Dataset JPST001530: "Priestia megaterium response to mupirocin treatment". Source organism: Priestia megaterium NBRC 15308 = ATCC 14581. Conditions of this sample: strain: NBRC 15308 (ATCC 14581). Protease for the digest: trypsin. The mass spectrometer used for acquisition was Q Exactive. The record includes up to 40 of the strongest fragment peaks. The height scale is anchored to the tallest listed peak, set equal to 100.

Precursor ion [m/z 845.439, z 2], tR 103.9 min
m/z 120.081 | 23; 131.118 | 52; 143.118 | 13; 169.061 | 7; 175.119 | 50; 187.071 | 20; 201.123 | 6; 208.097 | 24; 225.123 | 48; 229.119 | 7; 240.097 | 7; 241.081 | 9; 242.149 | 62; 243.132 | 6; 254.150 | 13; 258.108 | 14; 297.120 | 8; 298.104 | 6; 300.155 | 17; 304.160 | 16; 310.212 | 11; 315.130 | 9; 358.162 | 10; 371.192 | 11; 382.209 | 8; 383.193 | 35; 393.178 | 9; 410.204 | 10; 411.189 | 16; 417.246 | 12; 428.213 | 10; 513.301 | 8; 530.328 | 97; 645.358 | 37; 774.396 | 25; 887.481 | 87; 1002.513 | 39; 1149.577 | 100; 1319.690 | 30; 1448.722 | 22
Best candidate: LQEGIFDIEDLIER
P(correct): 0.99
Alternatives: nothing close
Modifications: none
Explained intensity: 82%
Cleavages seen: 12 of 13
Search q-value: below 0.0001
Protein's organism: Priestia megaterium
Observed mass: 1688.863 Da
Residues the ladder does not order: L1-Q2
Identified fragments: {"imm. F": 120.081, "EG-H2O internal": 169.061, "y(1)": 175.119, "EG internal": 187.071, "DI-CO internal": 201.123, "b(2)-NH3": 225.123, "DI internal": 229.119, "QE-H2O internal": 240.097, "b(2)": 242.149, "IE internal": 243.132, "QE internal": 258.108, "QEG-H2O internal": 297.120, "EGI internal": 300.155, "y(2)": 304.160, "QEG internal": 315.130, "DIE internal": 358.162, "b(3)": 371.192, "b(4)-H2O": 410.204, "b(4)-NH3": 411.189, "y(3)": 417.246, "b(4)": 428.213, "y(4)-NH3": 513.301, "y(4)": 530.328, "y(5)": 645.358, "y(6)": 774.396, "y(7)": 887.481, "y(8)": 1002.513, "y(9)": 1149.577, "y(11)": 1319.690, "y(12)": 1448.722}